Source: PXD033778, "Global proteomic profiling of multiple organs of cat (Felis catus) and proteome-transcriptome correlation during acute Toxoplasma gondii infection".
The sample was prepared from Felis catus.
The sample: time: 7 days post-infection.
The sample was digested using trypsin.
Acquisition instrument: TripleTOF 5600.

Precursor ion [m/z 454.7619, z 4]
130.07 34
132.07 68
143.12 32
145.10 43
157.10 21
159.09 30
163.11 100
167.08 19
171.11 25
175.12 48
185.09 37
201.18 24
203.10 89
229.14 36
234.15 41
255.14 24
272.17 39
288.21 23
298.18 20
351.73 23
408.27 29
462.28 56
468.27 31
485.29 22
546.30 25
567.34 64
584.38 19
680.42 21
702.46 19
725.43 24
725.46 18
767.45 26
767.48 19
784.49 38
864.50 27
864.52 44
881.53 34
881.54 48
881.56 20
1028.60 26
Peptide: (+304.21)-RGIALPADTAEELR
Confidence in the match: 0.90
Mods: an iTRAQ 8-plex tag on the N-terminus
Chemical formula: C71[13C]7H134N23[15N]O25
Cleavages seen: 5 of 13
Protein's organism: Felis catus
Observed mass: 1815.018 Da
Stretches of unproven order: R1-A4, P6-A10
What each peak is:
130.07 34 n/a
132.07 68 n/a
143.12 32 n/a
145.10 43 n/a
157.10 21 n/a
159.09 30 n/a
163.11 100 n/a
167.08 19 n/a
171.11 25 n/a
175.12 48 y1
185.09 37 n/a
201.18 24 n/a
203.10 89 n/a
229.14 36 n/a
234.15 41 n/a
255.14 24 n/a
272.17 39 n/a
288.21 23 y2
298.18 20 n/a
351.73 23 b4++
408.27 29 b5++
462.28 56 n/a
468.27 31 n/a
485.29 22 n/a
546.30 25 y4
567.34 64 n/a
584.38 19 n/a
680.42 21 n/a
702.46 19 b4
725.43 24 n/a
725.46 18 n/a
767.45 26 n/a
767.48 19 n/a
784.49 38 n/a
864.50 27 n/a
864.52 44 n/a
881.53 34 n/a
881.54 48 n/a
881.56 20 n/a
1028.60 26 n/a